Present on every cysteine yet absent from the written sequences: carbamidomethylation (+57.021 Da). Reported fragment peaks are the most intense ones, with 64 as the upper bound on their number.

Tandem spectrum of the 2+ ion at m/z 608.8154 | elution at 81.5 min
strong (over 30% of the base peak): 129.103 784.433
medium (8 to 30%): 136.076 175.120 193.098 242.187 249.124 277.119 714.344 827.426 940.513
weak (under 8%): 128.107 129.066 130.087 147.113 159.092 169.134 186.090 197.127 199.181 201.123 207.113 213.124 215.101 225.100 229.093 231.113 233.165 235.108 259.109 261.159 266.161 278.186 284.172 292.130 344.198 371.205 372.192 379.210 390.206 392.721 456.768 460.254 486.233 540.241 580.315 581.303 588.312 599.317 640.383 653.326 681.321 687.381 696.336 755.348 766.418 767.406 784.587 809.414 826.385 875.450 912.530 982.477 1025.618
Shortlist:
#1 EFLLDLDSHK	99%
Formula: C55H85N13O18 | Error: +2.2 ppm | Cleavages seen: 8 of 9 | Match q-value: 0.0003 | Residues whose order the peaks leave open: E1-F2
Peak assignments: 129.103 [y(1)-H2O]; 130.087 [y(1)-NH3]; 147.113 [y(1)]; 249.124 [a(2)]; 259.109 [b(2)-H2O]; 266.161 [y(2)-H2O]; 277.119 [b(2)]; 284.172 [y(2)]; 371.205 [y(3)]; 372.192 [b(3)-H2O]; 390.206 [b(3)]; 486.233 [y(4)]; 581.303 [y(5)-H2O]; 599.317 [y(5)]; 696.336 [y(6)-H2O]; 714.344 [y(6)]; 809.414 [y(7)-H2O]; 827.426 [y(7)]; 940.513 [y(8)]

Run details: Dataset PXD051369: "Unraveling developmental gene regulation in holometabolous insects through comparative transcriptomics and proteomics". Taxon: Bombyx mori. The sample: material: whole animal; time: pupa, day 3 post-pupation; stage: pupa. Cleaved with trypsin. The measurements used Orbitrap Exploris 480 as the mass spectrometer and HCD for fragmentation.